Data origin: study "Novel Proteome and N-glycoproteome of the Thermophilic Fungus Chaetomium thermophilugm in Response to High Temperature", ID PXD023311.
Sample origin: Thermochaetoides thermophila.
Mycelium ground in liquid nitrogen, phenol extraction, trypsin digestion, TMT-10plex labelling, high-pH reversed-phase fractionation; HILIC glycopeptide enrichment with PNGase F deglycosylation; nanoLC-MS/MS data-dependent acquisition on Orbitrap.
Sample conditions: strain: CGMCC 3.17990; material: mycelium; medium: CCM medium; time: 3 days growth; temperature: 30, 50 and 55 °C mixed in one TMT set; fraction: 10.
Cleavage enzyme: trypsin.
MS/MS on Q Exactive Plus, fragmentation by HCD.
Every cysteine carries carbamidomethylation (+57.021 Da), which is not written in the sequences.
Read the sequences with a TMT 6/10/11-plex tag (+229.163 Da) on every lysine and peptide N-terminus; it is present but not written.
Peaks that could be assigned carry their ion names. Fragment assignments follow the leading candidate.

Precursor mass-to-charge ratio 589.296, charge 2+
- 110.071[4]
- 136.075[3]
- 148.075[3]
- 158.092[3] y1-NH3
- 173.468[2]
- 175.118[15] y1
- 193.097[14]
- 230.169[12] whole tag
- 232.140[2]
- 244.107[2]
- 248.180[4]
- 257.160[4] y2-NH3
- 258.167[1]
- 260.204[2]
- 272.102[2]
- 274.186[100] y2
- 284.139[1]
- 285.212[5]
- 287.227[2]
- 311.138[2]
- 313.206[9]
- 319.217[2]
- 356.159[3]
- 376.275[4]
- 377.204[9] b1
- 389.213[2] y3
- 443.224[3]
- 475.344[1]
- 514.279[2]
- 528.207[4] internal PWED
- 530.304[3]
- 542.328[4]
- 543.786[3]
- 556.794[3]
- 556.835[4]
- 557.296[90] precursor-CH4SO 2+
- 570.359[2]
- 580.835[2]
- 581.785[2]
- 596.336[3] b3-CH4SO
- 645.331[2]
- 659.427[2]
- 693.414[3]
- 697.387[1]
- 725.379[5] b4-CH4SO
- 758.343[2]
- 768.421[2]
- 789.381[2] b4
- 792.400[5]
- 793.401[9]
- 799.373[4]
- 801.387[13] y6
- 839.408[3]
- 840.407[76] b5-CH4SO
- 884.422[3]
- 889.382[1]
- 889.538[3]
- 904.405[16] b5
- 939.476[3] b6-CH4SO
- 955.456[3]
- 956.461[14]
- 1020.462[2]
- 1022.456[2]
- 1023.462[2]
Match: M[+15.9949]PWEDVR
Confidence: 95%
Modifications: oxidation on M1
Elemental formula: C49[13C]4H81N12[15N]O15S
Intensity explained: 69%
Bonds covered: 4 of 6
Protein match: Histidine--tRNA ligase, mitochondrial (CTHT_0057790, G0SCM8)
Location: 196-202
Protein's organism: Chaetomium thermophilum